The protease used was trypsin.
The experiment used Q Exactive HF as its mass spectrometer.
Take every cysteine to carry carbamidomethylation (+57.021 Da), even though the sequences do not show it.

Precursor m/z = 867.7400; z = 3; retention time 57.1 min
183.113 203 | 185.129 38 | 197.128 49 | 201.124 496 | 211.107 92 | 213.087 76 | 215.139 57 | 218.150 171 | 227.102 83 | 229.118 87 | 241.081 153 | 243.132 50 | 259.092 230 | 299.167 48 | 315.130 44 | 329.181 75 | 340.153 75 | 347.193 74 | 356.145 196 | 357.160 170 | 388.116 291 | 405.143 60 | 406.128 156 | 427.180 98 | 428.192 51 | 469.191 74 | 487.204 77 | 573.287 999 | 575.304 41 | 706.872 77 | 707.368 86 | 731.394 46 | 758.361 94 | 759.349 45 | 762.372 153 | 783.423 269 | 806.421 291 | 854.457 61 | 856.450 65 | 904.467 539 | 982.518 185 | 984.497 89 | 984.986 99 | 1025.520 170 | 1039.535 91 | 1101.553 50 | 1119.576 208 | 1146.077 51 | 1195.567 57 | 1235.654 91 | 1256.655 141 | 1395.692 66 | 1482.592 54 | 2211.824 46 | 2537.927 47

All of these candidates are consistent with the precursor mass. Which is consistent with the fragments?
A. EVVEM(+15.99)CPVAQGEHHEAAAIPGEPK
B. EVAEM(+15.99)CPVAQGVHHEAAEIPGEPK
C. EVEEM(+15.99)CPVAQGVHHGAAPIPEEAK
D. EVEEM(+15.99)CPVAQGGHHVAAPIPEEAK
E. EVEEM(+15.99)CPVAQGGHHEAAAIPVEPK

Answer: C
The b and y ions that match come to 5 for A, 2 for B, 14 for C, 11 for D and 6 for E.

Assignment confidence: firm, 99%
What each peak is:
- internal-PV, 197.128
- a2, 201.124
- b2-H2O, 211.107
- y2, 218.150
- internal-PE, 227.102
- b2, 229.118
- internal-EE-H2O, 241.081
- internal-EE, 259.092
- internal-VAQ, 299.167
- y3-H2O, 329.181
- b3-H2O, 340.153
- y3, 347.193
- internal-PEE, 356.145
- internal-CPV, 357.160
- internal-EEM(+15.99)-H2O, 388.116
- internal-EEM(+15.99), 406.128
- internal-PEEA, 427.180
- internal-CPVA, 428.192
- b4-H2O, 469.191
- b4, 487.204
- y5, 573.287
- y14^2, 706.872
- y14^2+i, 707.368
- y15-NH3^2, 762.372
- y7, 783.423
- y16^2, 806.421
- y8, 854.457
- y18^2, 904.467
- y10, 982.518
- y19^2, 984.497
- y19^2+i, 984.986
- y11-H2O, 1101.553
- y11, 1119.576
- y12, 1256.655
- y14-NH3, 1395.692